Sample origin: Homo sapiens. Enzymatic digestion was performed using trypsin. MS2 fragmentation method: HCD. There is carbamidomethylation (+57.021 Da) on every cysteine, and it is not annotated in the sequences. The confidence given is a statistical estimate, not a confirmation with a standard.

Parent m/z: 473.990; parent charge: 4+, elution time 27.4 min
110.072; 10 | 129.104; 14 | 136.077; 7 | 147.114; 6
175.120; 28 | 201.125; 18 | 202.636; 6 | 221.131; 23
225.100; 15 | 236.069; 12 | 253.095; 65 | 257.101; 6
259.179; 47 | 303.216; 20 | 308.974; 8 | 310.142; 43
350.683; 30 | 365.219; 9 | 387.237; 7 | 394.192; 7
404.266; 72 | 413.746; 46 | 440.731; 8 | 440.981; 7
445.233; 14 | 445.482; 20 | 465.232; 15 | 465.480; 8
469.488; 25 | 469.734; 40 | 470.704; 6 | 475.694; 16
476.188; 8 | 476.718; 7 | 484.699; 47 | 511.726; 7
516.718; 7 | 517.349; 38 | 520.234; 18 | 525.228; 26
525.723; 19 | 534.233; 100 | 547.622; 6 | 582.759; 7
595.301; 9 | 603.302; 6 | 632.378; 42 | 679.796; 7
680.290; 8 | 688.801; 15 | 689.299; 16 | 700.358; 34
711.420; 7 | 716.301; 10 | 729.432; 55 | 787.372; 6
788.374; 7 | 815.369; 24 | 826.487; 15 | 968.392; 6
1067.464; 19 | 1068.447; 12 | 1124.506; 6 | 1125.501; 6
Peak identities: 110.072 (imm H), 175.120 (y1), 202.636 (y3^2+), 225.100 (a2), 253.095 (b2), 259.179 (y4^2+), 303.216 (y2), 310.142 (PPD internal), 365.219 (y6^2+), 387.237 (y3-17), 404.266 (y3), 413.746 (y7^2+), 445.233 (y15^4+), 445.482 (y15^4+ M+1), 469.488 (parent-18^4+), 469.734 (parent-17^4+), 475.694 (b8-18^2+), 476.188 (b8-17^2+), 484.699 (b8^2+), 517.349 (y4), 525.228 (b9-18^2+), 525.723 (b9-17^2+), 534.233 (b9^2+), 547.622 (y14^3+), 582.759 (b10^2+), 632.378 (y5), 679.796 (b12-18^2+), 680.290 (b12-17^2+), 688.801 (b12^2+), 689.299 (b12^2+ M+1), 711.420 (y6-18), 729.432 (y6), 826.487 (y7), 968.392 (b8), 1067.464 (b9)
Possible identities:
  DHSNNDREVPPDLTKR (99%)
Elemental formula: C77H125N27O29 | Calculated mass: 1891.9137 Da | Intensity explained: 73% | Protein's organism: Homo sapiens